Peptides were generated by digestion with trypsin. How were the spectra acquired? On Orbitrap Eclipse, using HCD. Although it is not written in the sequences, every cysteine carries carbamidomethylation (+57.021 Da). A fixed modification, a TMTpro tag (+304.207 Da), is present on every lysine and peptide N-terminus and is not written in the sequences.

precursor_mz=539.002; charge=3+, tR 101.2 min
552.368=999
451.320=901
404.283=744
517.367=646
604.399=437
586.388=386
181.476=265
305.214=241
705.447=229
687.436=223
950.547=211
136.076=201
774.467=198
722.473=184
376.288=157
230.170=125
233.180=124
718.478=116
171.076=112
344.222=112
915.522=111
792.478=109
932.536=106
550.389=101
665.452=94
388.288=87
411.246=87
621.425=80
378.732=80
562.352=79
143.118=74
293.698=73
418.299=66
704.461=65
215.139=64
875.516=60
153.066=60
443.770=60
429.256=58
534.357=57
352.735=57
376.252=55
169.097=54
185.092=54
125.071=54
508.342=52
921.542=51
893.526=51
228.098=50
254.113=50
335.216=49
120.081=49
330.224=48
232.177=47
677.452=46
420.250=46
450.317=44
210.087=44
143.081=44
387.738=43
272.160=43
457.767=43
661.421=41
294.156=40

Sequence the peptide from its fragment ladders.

Neutral precursor mass: 1613.984 Da, from m/z 539.002 at charge 3+.

y ions in order from the C-terminus, measured from water plus a proton (19.018):
y1 451.320: +432.302 = K(+304.21)
y2 552.368: +101.048 = T
y3 665.452: +113.084 = L/I
y4 722.473: +57.021 = G
Step from the last y ion to MH+: 892.52 = an unassigned stretch

The b ions, taken from the N-terminus, build up from a proton (1.007):
b1 404.283: +403.276 = V with the terminal +304.21
b2 517.367: +113.084 = L/I
b3 604.399: +87.032 = S
b4 705.447: +101.048 = T
b5 792.478: +87.031 = S
b6 893.526: +101.048 = T
b7 950.547: +57.021 = G
Between the last b ion and the whole peptide (MH+ - H2O): 646.43 = an unassigned stretch

The peptide that matches is VLSTSTGLTK, with a calculated mass of 1613.985 Da. The steps do not tell L from I, so the letters chosen there are not shown by the ladders.

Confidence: secure, 99%
Explained peaks: y1 = 451.320, y2 = 552.368, y3 = 665.452, y4 = 722.473, b1 = 404.283, b2 = 517.367, b3 = 604.399, b4 = 705.447, b5 = 792.478, b6 = 893.526, b7 = 950.547, y2-H2O = 534.357, y4-H2O = 704.461, y4-H2O++ = 352.735, b3-H2O = 586.388, b4-H2O = 687.436, b5-H2O = 774.467, b6-H2O = 875.516, b7-H2O = 932.536, a1 = 376.288, a4 = 677.452, internal LT = 215.139, internal TGL = 272.160, intact tag = 305.214